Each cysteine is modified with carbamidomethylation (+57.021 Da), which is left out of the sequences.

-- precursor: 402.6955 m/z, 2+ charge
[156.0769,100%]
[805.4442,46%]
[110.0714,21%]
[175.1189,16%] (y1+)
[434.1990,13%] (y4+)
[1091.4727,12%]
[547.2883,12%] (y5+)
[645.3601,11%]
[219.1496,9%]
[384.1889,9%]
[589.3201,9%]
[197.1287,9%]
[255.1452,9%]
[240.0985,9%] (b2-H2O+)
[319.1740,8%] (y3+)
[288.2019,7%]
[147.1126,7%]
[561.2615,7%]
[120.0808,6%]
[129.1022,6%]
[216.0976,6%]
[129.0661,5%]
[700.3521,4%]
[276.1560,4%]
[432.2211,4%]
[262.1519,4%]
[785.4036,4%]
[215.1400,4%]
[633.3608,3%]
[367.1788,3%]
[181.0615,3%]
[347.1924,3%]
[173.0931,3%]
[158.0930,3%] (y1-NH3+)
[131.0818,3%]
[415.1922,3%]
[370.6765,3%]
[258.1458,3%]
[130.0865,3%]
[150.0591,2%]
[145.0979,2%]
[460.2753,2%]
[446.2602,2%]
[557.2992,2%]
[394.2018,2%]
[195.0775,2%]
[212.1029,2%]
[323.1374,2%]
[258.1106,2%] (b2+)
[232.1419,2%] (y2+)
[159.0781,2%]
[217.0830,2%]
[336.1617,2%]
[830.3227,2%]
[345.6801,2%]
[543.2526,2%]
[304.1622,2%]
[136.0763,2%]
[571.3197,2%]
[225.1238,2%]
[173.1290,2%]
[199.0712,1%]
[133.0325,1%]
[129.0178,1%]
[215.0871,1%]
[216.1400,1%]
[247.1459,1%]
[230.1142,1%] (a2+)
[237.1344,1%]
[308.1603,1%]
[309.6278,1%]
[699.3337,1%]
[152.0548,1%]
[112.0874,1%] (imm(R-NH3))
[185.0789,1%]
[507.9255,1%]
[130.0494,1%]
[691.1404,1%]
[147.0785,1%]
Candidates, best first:
#1 EQLDSGR	0.80
Measured neutral mass: 803.376 Da

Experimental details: The sample under study is from Homo sapiens. Sample conditions: strain: HEK293T; material: cell lysate immunoprecipitate; genotype: overexpression of tagged ZMYND8, ubiquitin and SPOP. The digest was prepared with trypsin. Acquisition was done on LTQ Orbitrap Elite. Multiply charged fragments may be listed at their singly charged m/z, since the data were charge-deconvoluted.